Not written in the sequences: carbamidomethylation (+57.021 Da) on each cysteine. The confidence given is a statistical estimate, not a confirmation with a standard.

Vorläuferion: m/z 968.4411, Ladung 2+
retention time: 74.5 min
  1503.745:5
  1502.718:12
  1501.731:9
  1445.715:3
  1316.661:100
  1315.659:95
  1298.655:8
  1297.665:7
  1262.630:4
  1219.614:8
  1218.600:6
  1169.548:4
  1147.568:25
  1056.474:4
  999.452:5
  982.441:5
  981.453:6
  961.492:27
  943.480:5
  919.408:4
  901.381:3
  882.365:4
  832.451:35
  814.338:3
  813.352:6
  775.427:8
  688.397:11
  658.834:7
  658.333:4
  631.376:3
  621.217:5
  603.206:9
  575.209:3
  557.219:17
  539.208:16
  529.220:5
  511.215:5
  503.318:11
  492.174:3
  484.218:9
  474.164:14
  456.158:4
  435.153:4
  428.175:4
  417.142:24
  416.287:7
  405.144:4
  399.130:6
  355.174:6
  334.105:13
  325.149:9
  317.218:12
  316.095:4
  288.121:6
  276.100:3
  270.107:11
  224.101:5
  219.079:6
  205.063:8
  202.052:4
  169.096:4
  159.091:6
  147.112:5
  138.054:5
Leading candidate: ESAM[Oxidation]GEPAWEGSGQSVGLK (confidence 0.99)
Modifications: oxidation on M4 | Chemical formula: C81H126N22O31S | Monoisotopic mass: 1934.8680 Da | Mass error: -0.2 ppm | Share of listed intensity explained: 78% | Bond coverage: 15 of 18 | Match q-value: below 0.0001 | Species: Mytilus edulis | Observed mass: 1934.868 Da
Fragment ions:
ion	m/z
y(1)	147.112
y(3)	317.218
y(4)	416.287
y(5)	503.318
y(6)	631.376
y(7)	688.397
y(8)	775.427
y(9)	832.451
y(10)	961.492
y(11)	1147.568
y(12)	1218.600
y(13)	1315.659
y(13)++	658.333
y(15)	1501.731
b(3)	288.121
b(4)	435.153
b(5)	492.174
b(6)	621.217
y(10)-H2O	943.480
b(3)-H2O	270.107
b(4)-H2O	417.142
b(5)-CH4SO	428.175
b(5)-H2O	474.164
b(6)-CH4SO	557.219
b(6)-H2O	603.206
internal-PA	169.096
internal-M[Oxidation]G	205.063
internal-AM[Oxidation]	219.079
internal-AM[Oxidation]G	276.100
internal-M[Oxidation]GE-H2O	316.095
internal-M[Oxidation]GE	334.105
internal-PAW	355.174
internal-AM[Oxidation]GE	405.144
internal-EPAW	484.218
imm. W	159.091
y(13)++ isotope	658.834
y(13) isotope	1316.661

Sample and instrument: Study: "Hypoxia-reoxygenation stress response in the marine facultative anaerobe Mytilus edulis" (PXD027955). The material is from Mytilus edulis. Sample conditions: material: digestive gland mitochondria; extract: phosphoprotein enrichment; treatment: hypoxia-reoxygenation (10 min anoxia, 15 min reoxygenation). Proteins were subjected to digestion with trypsin. MS/MS acquired on Q Exactive.